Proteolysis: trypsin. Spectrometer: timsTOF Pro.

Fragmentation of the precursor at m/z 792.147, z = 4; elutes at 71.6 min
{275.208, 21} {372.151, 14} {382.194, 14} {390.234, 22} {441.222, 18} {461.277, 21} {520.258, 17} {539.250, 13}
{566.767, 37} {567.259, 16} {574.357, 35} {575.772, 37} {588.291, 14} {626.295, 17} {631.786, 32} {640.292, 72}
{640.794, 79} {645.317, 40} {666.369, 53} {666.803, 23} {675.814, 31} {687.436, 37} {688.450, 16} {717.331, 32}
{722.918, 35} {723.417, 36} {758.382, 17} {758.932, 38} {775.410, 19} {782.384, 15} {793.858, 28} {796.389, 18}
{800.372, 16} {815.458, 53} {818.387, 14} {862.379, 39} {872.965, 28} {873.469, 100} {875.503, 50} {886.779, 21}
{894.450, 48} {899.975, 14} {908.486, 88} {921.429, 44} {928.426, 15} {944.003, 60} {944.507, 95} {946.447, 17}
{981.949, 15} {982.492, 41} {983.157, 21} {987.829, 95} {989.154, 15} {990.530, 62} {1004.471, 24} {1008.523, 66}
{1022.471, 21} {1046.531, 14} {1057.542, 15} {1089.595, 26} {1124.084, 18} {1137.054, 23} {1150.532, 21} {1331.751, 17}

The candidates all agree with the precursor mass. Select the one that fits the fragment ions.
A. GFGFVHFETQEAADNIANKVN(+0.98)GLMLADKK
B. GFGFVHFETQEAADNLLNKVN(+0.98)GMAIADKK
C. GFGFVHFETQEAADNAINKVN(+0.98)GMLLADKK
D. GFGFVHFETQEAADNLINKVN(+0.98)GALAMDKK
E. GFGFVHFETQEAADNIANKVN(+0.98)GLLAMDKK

Candidate C, GFGFVHFETQEAADNAINKVN(+0.98)GMLLADKK. The number of matched b and y ions is 23 for A, 18 for B, 25 for C, 16 for D and 21 for E.

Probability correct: 99%
Fragment ions:
275.208  y2 +KK
390.234  y3 +D
461.277  y4 +A
574.357  y5 +L
687.436  y6 +L
875.503  y8 +GM
990.530  y9 +N(+0.98)
1089.595  y10 +V
1331.751  y12 +NK
666.369  y12^2+
722.918  y13^2+ +I
815.458  y15^2+ +NA
872.965  y16^2+ +D
908.486  y17^2+ +A
944.003  y18^2+ +A
1008.523  y19^2+ +E
886.779  y24^3+
987.829  y27^3+ +GFV
645.317  b6
921.429  b8 +FE
1022.471  b9 +T
1150.532  b10 +Q
575.772  b10^2+
640.292  b11^2+ +E
675.814  b12^2+ +A
899.975  y17-NH3^2+
1004.471  b9-H2O
566.767  b10-H2O^2+
567.259  b10-NH3^2+
631.786  b11-NH3^2+
666.803  b12-H2O^2+
1137.054  b21-H2O^2+
372.151  int AADN
441.222  int GFVH
640.794  b11^2+ M+1
723.417  y13^2+ M+1
944.507  y18^2+ M+1